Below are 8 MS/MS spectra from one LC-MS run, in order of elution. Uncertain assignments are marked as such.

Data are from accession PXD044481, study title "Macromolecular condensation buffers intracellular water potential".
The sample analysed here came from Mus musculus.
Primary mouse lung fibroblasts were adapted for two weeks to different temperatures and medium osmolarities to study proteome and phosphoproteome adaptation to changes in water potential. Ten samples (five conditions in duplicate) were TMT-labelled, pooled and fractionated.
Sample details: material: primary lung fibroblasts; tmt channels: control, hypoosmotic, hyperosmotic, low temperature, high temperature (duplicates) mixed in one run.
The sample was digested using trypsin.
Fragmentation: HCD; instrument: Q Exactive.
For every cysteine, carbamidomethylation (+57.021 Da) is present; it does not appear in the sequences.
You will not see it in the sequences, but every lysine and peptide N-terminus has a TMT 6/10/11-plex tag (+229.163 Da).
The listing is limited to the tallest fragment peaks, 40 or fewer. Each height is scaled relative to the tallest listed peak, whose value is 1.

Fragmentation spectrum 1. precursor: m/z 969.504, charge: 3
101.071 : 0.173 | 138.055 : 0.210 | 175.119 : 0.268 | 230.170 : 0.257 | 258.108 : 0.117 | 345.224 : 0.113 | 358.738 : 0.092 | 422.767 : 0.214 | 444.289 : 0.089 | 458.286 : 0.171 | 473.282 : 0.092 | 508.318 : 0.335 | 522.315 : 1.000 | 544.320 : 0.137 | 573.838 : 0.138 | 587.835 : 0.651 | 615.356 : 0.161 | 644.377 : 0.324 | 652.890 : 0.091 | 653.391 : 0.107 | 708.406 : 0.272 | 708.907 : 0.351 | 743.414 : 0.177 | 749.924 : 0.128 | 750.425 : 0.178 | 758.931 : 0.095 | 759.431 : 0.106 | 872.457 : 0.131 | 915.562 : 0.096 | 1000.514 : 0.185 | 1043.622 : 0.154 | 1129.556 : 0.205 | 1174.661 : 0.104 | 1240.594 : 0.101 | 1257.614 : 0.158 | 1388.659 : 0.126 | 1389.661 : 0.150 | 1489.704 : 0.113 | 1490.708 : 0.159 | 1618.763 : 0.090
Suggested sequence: KEQAQMLQTMQEQEQAAQGLR at M+2 (very likely)
Intensity explained: 86% | Taxon: Mus musculus
Ion assignments:
101.071 : 0.173 [Imm-Q] | 138.055 : 0.210 [?] | 175.119 : 0.268 [y1] | 230.170 : 0.257 [intact tag] | 258.108 : 0.117 [int. EQ] | 345.224 : 0.113 [y3] | 358.738 : 0.092 [b2++] | 422.767 : 0.214 [b3++] | 444.289 : 0.089 [?] | 458.286 : 0.171 [b4++] | 473.282 : 0.092 [y4] | 508.318 : 0.335 [?] | 522.315 : 1.000 [b5++] | 544.320 : 0.137 [y5] | 573.838 : 0.138 [?] | 587.835 : 0.651 [b6++] | 615.356 : 0.161 [y6] | 644.377 : 0.324 [b7++] | 652.890 : 0.091 [?] | 653.391 : 0.107 [?] | 708.406 : 0.272 [b8++] | 708.907 : 0.351 [b8++ M+1] | 743.414 : 0.177 [y7] | 749.924 : 0.128 [b9-H2O++] | 750.425 : 0.178 [b9-H2O++ M+1] | 758.931 : 0.095 [b9++] | 759.431 : 0.106 [b9++ M+1] | 872.457 : 0.131 [y8] | 915.562 : 0.096 [b4] | 1000.514 : 0.185 [y9] | 1043.622 : 0.154 [b5] | 1129.556 : 0.205 [y10] | 1174.661 : 0.104 [b6] | 1240.594 : 0.101 [y11-NH3] | 1257.614 : 0.158 [y11] | 1388.659 : 0.126 [y12] | 1389.661 : 0.150 [y12 M+1] | 1489.704 : 0.113 [y13] | 1490.708 : 0.159 [y13 M+1] | 1618.763 : 0.090 [?]

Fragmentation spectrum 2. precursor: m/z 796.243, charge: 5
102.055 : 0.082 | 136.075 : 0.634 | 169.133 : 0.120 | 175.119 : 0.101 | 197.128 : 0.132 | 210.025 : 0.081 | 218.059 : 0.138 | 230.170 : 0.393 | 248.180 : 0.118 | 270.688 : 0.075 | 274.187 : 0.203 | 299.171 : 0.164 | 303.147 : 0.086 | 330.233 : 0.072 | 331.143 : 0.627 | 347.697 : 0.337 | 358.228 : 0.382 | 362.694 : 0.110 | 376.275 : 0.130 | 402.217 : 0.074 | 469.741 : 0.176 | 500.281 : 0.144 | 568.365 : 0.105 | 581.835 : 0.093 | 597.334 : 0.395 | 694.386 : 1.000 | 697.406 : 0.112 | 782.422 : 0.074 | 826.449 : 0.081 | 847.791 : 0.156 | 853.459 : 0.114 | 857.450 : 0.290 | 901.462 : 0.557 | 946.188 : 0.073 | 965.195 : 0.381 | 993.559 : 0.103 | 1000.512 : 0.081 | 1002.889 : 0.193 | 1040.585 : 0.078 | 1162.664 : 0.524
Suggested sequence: QPIEEEASSKEDPTPSKPVVGIIYPPPEVR at M+1 (near certain)
Intensity explained: 71%
Ion assignments:
102.055 : 0.082 [Imm-E] | 136.075 : 0.634 [Imm-Y] | 169.133 : 0.120 [int. PV-CO] | 175.119 : 0.101 [y1] | 197.128 : 0.132 [int. PV] | 210.025 : 0.081 [?] | 218.059 : 0.138 [?] | 230.170 : 0.393 [intact tag] | 248.180 : 0.118 [?] | 270.688 : 0.075 [?] | 274.187 : 0.203 [y2] | 299.171 : 0.164 [y5++] | 303.147 : 0.086 [?] | 330.233 : 0.072 [a1] | 331.143 : 0.627 [?] | 347.697 : 0.337 [y6++] | 358.228 : 0.382 [b1] | 362.694 : 0.110 [?] | 376.275 : 0.130 [?] | 402.217 : 0.074 [?] | 469.741 : 0.176 [?] | 500.281 : 0.144 [y4] | 568.365 : 0.105 [b3] | 581.835 : 0.093 [?] | 597.334 : 0.395 [y5] | 694.386 : 1.000 [y6] | 697.406 : 0.112 [b4] | 782.422 : 0.074 [?] | 826.449 : 0.081 [b5] | 847.791 : 0.156 [b17+++] | 853.459 : 0.114 [?] | 857.450 : 0.290 [y7] | 901.462 : 0.557 [b12++] | 946.188 : 0.073 [b20+++] | 965.195 : 0.381 [b21+++] | 993.559 : 0.103 [?] | 1000.512 : 0.081 [b14++] | 1002.889 : 0.193 [b22+++] | 1040.585 : 0.078 [b23+++] | 1162.664 : 0.524 [?]

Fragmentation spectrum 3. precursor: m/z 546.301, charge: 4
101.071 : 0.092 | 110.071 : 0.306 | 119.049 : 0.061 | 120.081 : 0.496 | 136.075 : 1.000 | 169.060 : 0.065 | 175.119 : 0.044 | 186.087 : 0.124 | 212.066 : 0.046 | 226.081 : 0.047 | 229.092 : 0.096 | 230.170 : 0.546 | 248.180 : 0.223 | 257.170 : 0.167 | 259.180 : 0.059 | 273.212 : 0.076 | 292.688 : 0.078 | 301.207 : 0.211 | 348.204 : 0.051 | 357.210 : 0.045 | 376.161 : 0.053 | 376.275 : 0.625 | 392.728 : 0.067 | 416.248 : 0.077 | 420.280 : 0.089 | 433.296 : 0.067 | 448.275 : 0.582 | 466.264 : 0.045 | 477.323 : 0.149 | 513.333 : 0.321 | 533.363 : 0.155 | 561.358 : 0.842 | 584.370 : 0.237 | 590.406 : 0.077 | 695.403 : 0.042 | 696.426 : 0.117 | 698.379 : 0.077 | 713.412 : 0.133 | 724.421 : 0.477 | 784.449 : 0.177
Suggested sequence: AFLYLGQNNFAEAHK at M+1 (very likely)
Intensity explained: 88% | Taxon: Mus musculus
Ion assignments:
101.071 : 0.092 [Imm-Q] | 110.071 : 0.306 [Imm-H] | 119.049 : 0.061 [?] | 120.081 : 0.496 [Imm-F] | 136.075 : 1.000 [Imm-Y] | 169.060 : 0.065 [?] | 175.119 : 0.044 [?] | 186.087 : 0.124 [int. GQ] | 212.066 : 0.046 [?] | 226.081 : 0.047 [?] | 229.092 : 0.096 [int. NN] | 230.170 : 0.546 [intact tag] | 248.180 : 0.223 [?] | 257.170 : 0.167 [y2++] | 259.180 : 0.059 [?] | 273.212 : 0.076 [a1] | 292.688 : 0.078 [y3++] | 301.207 : 0.211 [b1] | 348.204 : 0.051 [y4-H2O++] | 357.210 : 0.045 [y4++] | 376.161 : 0.053 [int. NNF] | 376.275 : 0.625 [y1] | 392.728 : 0.067 [y5++] | 416.248 : 0.077 [?] | 420.280 : 0.089 [a2] | 433.296 : 0.067 [?] | 448.275 : 0.582 [b2] | 466.264 : 0.045 [y6++] | 477.323 : 0.149 [?] | 513.333 : 0.321 [y2] | 533.363 : 0.155 [a3] | 561.358 : 0.842 [b3] | 584.370 : 0.237 [y3] | 590.406 : 0.077 [?] | 695.403 : 0.042 [y4-H2O] | 696.426 : 0.117 [a4] | 698.379 : 0.077 [?] | 713.412 : 0.133 [y4] | 724.421 : 0.477 [b4] | 784.449 : 0.177 [y5]

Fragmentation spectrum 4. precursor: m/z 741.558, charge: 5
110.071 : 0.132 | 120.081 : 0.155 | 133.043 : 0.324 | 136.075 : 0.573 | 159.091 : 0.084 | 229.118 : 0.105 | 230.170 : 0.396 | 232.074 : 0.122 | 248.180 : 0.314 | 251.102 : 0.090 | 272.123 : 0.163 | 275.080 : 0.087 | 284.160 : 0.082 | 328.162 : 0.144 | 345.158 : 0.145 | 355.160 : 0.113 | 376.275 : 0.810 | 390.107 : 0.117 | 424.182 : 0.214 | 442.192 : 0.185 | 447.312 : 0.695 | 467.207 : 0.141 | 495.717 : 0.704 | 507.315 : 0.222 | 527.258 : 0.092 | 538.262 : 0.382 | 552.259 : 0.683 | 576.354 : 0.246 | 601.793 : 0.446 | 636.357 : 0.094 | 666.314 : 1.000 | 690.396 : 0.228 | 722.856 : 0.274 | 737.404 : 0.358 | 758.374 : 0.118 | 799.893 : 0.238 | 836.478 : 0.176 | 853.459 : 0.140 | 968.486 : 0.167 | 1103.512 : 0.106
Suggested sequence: CHQYDGLVELATICALCNDSALDYNEAK at M+2 (very likely)
Intensity explained: 76% | Taxon: Mus musculus
Ion assignments:
110.071 : 0.132 [Imm-H] | 120.081 : 0.155 [?] | 133.043 : 0.324 [Imm-C(cam)] | 136.075 : 0.573 [Imm-Y] | 159.091 : 0.084 [?] | 229.118 : 0.105 [int. VE] | 230.170 : 0.396 [intact tag] | 232.074 : 0.122 [int. CA] | 248.180 : 0.314 [?] | 251.102 : 0.090 [?] | 272.123 : 0.163 [?] | 275.080 : 0.087 [int. CN] | 284.160 : 0.082 [?] | 328.162 : 0.144 [b3++] | 345.158 : 0.145 [int. ICA] | 355.160 : 0.113 [?] | 376.275 : 0.810 [y1] | 390.107 : 0.117 [int. CND] | 424.182 : 0.214 [?] | 442.192 : 0.185 [?] | 447.312 : 0.695 [y2] | 467.207 : 0.141 [b5++] | 495.717 : 0.704 [b6++] | 507.315 : 0.222 [?] | 527.258 : 0.092 [b2] | 538.262 : 0.382 [?] | 552.259 : 0.683 [b7++] | 576.354 : 0.246 [y3] | 601.793 : 0.446 [b8++] | 636.357 : 0.094 [?] | 666.314 : 1.000 [b9++] | 690.396 : 0.228 [y4] | 722.856 : 0.274 [b10++] | 737.404 : 0.358 [?] | 758.374 : 0.118 [b11++] | 799.893 : 0.238 [b12-H2O++] | 836.478 : 0.176 [?] | 853.459 : 0.140 [y5] | 968.486 : 0.167 [y6] | 1103.512 : 0.106 [b7]

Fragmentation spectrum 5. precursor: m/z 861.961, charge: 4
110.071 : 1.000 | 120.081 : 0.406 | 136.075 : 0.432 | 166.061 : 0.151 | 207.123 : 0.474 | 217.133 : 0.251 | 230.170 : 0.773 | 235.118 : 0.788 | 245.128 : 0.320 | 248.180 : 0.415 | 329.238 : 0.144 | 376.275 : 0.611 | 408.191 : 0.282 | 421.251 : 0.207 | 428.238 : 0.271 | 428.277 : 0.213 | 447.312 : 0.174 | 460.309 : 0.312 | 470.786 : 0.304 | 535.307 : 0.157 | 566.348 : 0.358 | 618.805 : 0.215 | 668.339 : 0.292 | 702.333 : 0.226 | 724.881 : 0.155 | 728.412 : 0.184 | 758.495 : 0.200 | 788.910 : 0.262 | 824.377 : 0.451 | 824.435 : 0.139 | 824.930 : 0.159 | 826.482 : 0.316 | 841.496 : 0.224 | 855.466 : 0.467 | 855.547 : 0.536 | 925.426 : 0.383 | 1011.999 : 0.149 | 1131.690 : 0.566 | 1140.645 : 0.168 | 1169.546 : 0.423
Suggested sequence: QRPMFMSEVIQAYETLHAN[Deamidated]LPPTLAK (likely) or QRPMFMSEVIQAYETLHANLPPTLAK at M+1 (long shot)
The extra dalton could be deamidation or an isotope peak.
Taxon: Mus musculus
Ion assignments, assuming the first:
110.071 : 1.000 [Imm-H] | 120.081 : 0.406 [Imm-F] | 136.075 : 0.432 [Imm-Y] | 166.061 : 0.151 [?] | 207.123 : 0.474 [?] | 217.133 : 0.251 [?] | 230.170 : 0.773 [intact tag] | 235.118 : 0.788 [?] | 245.128 : 0.320 [?] | 248.180 : 0.415 [?] | 329.238 : 0.144 [?] | 376.275 : 0.611 [y1] | 408.191 : 0.282 [?] | 421.251 : 0.207 [?] | 428.238 : 0.271 [?] | 428.277 : 0.213 [y6++] | 447.312 : 0.174 [y2] | 460.309 : 0.312 [?] | 470.786 : 0.304 [?] | 535.307 : 0.157 [?] | 566.348 : 0.358 [?] | 618.805 : 0.215 [b8++] | 668.339 : 0.292 [b9++] | 702.333 : 0.226 [?] | 724.881 : 0.155 [b10++] | 728.412 : 0.184 [?] | 758.495 : 0.200 [y5] | 788.910 : 0.262 [b11++] | 824.377 : 0.451 [?] | 824.435 : 0.139 [b12++] | 824.930 : 0.159 [b12++ M+1] | 826.482 : 0.316 [?] | 841.496 : 0.224 [?] | 855.466 : 0.467 [?] | 855.547 : 0.536 [y6] | 925.426 : 0.383 [?] | 1011.999 : 0.149 [b15-H2O++] | 1131.690 : 0.566 [?] | 1140.645 : 0.168 [?] | 1169.546 : 0.423 [?]

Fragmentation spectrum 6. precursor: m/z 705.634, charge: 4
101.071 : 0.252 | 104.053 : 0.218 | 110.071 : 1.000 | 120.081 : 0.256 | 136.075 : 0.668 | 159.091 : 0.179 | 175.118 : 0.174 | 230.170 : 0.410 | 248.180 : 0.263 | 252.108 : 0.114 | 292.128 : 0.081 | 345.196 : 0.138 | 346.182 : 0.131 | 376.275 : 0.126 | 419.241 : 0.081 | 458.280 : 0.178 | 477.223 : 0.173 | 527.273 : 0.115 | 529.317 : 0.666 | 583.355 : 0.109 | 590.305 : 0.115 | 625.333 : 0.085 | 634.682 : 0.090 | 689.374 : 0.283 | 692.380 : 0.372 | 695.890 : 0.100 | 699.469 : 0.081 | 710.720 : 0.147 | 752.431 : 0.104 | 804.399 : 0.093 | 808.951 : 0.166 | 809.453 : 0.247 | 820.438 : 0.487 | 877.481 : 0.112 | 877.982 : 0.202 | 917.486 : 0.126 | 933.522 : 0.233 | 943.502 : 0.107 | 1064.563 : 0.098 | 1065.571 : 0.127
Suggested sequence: DIAYQLMHNIKDIDVIMGGGR at M+2 (near certain)
Intensity explained: 79%
Ion assignments:
101.071 : 0.252 [Imm-Q] | 104.053 : 0.218 [Imm-M] | 110.071 : 1.000 [Imm-H] | 120.081 : 0.256 [?] | 136.075 : 0.668 [Imm-Y] | 159.091 : 0.179 [?] | 175.118 : 0.174 [y1] | 230.170 : 0.410 [intact tag] | 248.180 : 0.263 [?] | 252.108 : 0.114 [int. HN] | 292.128 : 0.081 [int. YQ] | 345.196 : 0.138 [b1] | 346.182 : 0.131 [y4] | 376.275 : 0.126 [?] | 419.241 : 0.081 [?] | 458.280 : 0.178 [b2] | 477.223 : 0.173 [y5] | 527.273 : 0.115 [?] | 529.317 : 0.666 [b3] | 583.355 : 0.109 [?] | 590.305 : 0.115 [y6] | 625.333 : 0.085 [?] | 634.682 : 0.090 [?] | 689.374 : 0.283 [y7] | 692.380 : 0.372 [b4] | 695.890 : 0.100 [?] | 699.469 : 0.081 [?] | 710.720 : 0.147 [?] | 752.431 : 0.104 [?] | 804.399 : 0.093 [y8] | 808.951 : 0.166 [y13++] | 809.453 : 0.247 [y13++ M+1] | 820.438 : 0.487 [b5] | 877.481 : 0.112 [y14++] | 877.982 : 0.202 [y14++ M+1] | 917.486 : 0.126 [y9] | 933.522 : 0.233 [b6] | 943.502 : 0.107 [?] | 1064.563 : 0.098 [b7] | 1065.571 : 0.127 [b7 M+1]

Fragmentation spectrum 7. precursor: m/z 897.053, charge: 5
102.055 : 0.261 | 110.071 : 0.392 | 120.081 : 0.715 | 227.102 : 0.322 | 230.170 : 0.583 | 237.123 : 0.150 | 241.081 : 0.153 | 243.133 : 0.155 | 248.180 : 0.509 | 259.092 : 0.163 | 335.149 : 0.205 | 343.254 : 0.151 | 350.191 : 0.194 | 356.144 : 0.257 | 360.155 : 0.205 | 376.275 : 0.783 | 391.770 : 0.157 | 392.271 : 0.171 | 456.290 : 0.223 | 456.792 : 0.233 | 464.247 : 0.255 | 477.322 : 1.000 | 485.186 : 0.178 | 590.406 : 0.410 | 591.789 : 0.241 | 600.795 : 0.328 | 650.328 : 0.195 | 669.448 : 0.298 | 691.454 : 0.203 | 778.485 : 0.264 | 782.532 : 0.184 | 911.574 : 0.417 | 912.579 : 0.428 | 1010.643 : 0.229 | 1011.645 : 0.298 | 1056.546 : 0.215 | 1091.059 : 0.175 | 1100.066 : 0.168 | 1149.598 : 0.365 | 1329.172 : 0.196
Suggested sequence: AHFNLDESGVLSLDRVESVFETLVEDSPEEESTLTK at M+1 (very likely)
Intensity explained: 65% | Taxon: Mus musculus
Ion assignments:
102.055 : 0.261 [Imm-E] | 110.071 : 0.392 [Imm-H] | 120.081 : 0.715 [Imm-F] | 227.102 : 0.322 [int. PE] | 230.170 : 0.583 [intact tag] | 237.123 : 0.150 [?] | 241.081 : 0.153 [int. EE-H2O] | 243.133 : 0.155 [?] | 248.180 : 0.509 [?] | 259.092 : 0.163 [int. EE] | 335.149 : 0.205 [?] | 343.254 : 0.151 [?] | 350.191 : 0.194 [b4++] | 356.144 : 0.257 [int. PEE] | 360.155 : 0.205 [?] | 376.275 : 0.783 [y1] | 391.770 : 0.157 [?] | 392.271 : 0.171 [?] | 456.290 : 0.223 [?] | 456.792 : 0.233 [?] | 464.247 : 0.255 [b6++] | 477.322 : 1.000 [y2] | 485.186 : 0.178 [int. PEEE] | 590.406 : 0.410 [y3] | 591.789 : 0.241 [b9-H2O++] | 600.795 : 0.328 [b9++] | 650.328 : 0.195 [b10++] | 669.448 : 0.298 [?] | 691.454 : 0.203 [y4] | 778.485 : 0.264 [y5] | 782.532 : 0.184 [?] | 911.574 : 0.417 [?] | 912.579 : 0.428 [?] | 1010.643 : 0.229 [?] | 1011.645 : 0.298 [?] | 1056.546 : 0.215 [?] | 1091.059 : 0.175 [b18-H2O++] | 1100.066 : 0.168 [b18++] | 1149.598 : 0.365 [b19++] | 1329.172 : 0.196 [b22-H2O++]

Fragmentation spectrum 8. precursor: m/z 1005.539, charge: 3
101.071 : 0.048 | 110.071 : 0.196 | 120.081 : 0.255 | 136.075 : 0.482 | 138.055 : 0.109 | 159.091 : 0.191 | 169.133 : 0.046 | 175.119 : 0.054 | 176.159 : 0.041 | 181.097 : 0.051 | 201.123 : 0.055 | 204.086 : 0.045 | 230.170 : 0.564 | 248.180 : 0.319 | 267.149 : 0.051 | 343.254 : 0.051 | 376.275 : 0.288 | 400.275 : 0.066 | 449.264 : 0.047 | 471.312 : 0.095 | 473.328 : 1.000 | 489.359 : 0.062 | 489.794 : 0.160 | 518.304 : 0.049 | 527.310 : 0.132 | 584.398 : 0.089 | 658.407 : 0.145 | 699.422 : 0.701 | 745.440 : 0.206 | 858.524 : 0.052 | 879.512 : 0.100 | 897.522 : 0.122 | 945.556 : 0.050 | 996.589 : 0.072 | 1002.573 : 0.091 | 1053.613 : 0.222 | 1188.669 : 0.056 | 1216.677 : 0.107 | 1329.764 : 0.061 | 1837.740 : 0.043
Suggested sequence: GIALDPTVGYLFFSDWGSLSGQPK at M+1 (near certain)
Intensity explained: 77% | Taxon: Mus musculus
Ion assignments:
101.071 : 0.048 [Imm-Q] | 110.071 : 0.196 [?] | 120.081 : 0.255 [Imm-F] | 136.075 : 0.482 [Imm-Y] | 138.055 : 0.109 [?] | 159.091 : 0.191 [Imm-W] | 169.133 : 0.046 [?] | 175.119 : 0.054 [?] | 176.159 : 0.041 [?] | 181.097 : 0.051 [?] | 201.123 : 0.055 [int. TV] | 204.086 : 0.045 [?] | 230.170 : 0.564 [intact tag] | 248.180 : 0.319 [?] | 267.149 : 0.051 [?] | 343.254 : 0.051 [?] | 376.275 : 0.288 [y1] | 400.275 : 0.066 [b2] | 449.264 : 0.047 [?] | 471.312 : 0.095 [b3] | 473.328 : 1.000 [y2] | 489.359 : 0.062 [?] | 489.794 : 0.160 [?] | 518.304 : 0.049 [?] | 527.310 : 0.132 [?] | 584.398 : 0.089 [b4] | 658.407 : 0.145 [y4] | 699.422 : 0.701 [b5] | 745.440 : 0.206 [y5] | 858.524 : 0.052 [y6] | 879.512 : 0.100 [b7-H2O] | 897.522 : 0.122 [b7] | 945.556 : 0.050 [y7] | 996.589 : 0.072 [b8] | 1002.573 : 0.091 [y8] | 1053.613 : 0.222 [b9] | 1188.669 : 0.056 [?] | 1216.677 : 0.107 [b10] | 1329.764 : 0.061 [b11] | 1837.740 : 0.043 [?]